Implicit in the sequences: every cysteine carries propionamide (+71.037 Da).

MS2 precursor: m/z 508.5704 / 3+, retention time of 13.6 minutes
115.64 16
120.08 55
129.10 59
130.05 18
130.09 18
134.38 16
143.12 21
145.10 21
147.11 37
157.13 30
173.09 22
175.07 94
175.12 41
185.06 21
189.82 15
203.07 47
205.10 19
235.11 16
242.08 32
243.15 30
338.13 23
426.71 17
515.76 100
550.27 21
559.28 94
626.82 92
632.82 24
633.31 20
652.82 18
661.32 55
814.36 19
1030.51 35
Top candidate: DSGFSPDEGDNKKK (90%)
Modifications: none | Calculated monoisotopic mass: 1522.6900 Da | Error: -0.4 ppm | Cleavages seen: 5 of 13 | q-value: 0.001 | Species: Bos taurus | Precursor neutral mass: 1522.689 Da | Residues whose order the peaks leave open: D1-S2, P6-K13
Peak labels: 120.08 F immonium | 129.10 y1-H2O | 130.09 y1-NH3 | 147.11 y1 | 175.07 a2 | 185.06 b2-H2O | 203.07 b2 | 205.10 internal-GF | 235.11 internal-FS | 242.08 b3-H2O | 515.76 y9^2 | 550.27 y10-H2O^2 | 559.28 y10^2 | 632.82 y11^2 | 652.82 y12-NH3^2 | 661.32 y12^2 | 1030.51 y9

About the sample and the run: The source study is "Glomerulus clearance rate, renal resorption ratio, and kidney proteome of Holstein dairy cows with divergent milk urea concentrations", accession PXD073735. Source organism: Bos taurus. Kidney cortex and medulla powder was lysed, separated by SDS-PAGE, and each lane cut into 10 slices for in-gel trypsin digestion. Peptides were run on EASY-nLC 1200 C18 nanoLC with a Q Exactive HF Orbitrap; slice data merged per animal. The sample: strain: German Holstein; material: kidney cortex and medulla; medium: total mixed ration, 15% crude protein. Digestion of the proteins employed trypsin. Recorded on Q Exactive HF.